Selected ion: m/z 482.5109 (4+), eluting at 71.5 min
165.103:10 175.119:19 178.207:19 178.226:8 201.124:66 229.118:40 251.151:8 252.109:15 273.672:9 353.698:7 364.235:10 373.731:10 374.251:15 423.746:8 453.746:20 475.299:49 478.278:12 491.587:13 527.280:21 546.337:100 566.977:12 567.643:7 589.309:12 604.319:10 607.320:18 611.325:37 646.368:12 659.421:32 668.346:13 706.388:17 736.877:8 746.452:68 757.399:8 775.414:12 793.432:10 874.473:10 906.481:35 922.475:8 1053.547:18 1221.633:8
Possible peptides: {"VELLHNPAFC[+57.0215]SLATAKR": "confident, 99%"}
Molecular formula: C85H139N25O24S; Precursor mass error: -0.0 ppm; Bonds covered: 12 of 16; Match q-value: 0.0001; Residues the ladder does not order: V1-E2, P7-A8, A15-K16
Identified fragments:
165.103 10 ?
175.119 19 y1
178.207 19 ?
178.226 8 ?
201.124 66 a2
229.118 40 b2
251.151 8 internal-LH
252.109 15 internal-HN
273.672 9 y5 2+
353.698 7 b6 2+
364.235 10 internal-LLH
373.731 10 y7 2+
374.251 15 y3
423.746 8 ?
453.746 20 y8 2+
475.299 49 y4
478.278 12 internal-LLHN
491.587 13 y13 3+
527.280 21 y9 2+
546.337 100 y5
566.977 12 y15 3+
567.643 7 ?
589.309 12 ?
604.319 10 ?
607.320 18 ?
611.325 37 y11 2+
646.368 12 ?
659.421 32 y6
668.346 13 y12 2+
706.388 17 b6
736.877 8 y13 2+
746.452 68 y7
757.399 8 ?
775.414 12 ?
793.432 10 ?
874.473 10 b8
906.481 35 y8
922.475 8 ?
1053.547 18 y9
1221.633 8 y11

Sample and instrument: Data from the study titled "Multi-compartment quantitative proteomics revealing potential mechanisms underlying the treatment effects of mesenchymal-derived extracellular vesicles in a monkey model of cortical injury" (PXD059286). This sample is of Macaca mulatta origin. Sample details: material: depleted plasma; health: cortical injury of primary motor cortex; time: 14 days after injury (before second infusion). The peptides come from proteins digested with trypsin. MS instrument: Orbitrap Fusion Lumos | fragmentation: HCD.